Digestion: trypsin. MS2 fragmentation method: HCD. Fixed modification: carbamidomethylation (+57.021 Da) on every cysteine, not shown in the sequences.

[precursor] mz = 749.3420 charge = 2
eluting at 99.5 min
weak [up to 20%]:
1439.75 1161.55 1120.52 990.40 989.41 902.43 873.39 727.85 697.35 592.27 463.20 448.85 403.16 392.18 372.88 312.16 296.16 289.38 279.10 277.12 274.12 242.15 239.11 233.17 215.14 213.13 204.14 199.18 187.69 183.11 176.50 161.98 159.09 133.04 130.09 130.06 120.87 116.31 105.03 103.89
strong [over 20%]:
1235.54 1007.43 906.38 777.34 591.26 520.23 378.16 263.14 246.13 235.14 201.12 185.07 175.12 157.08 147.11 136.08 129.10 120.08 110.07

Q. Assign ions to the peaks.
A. 378.16 [b3] | 1007.43 [y8] | 136.08 [imm Y] | 235.14 [a2] | 777.34 [y6] | 520.23 [y4] | 591.26 [y5] | 906.38 [y7] | 1235.54 [y10] | 263.14 [b2] | 175.12 [y1] | 1120.52 [y9] | 133.04 [imm C(cam)] | 990.40 [y8-NH3] | 159.09 [imm W] | 463.20 [y3] | 215.14 [int. IT] | 279.10 [int. YD]

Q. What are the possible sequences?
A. VYDITEWAGCQR - almost certain

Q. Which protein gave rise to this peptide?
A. DnaJ homolog subfamily C member 14 (DNAJC14, Q6Y2X3), residues 594 to 605.

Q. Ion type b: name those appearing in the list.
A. b2 and b3.

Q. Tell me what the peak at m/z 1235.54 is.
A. The peak at m/z 1235.54 comes from y10, that is, the last 10 residues (DITEWAGCQR), charge 1+.

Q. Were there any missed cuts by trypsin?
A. It has none.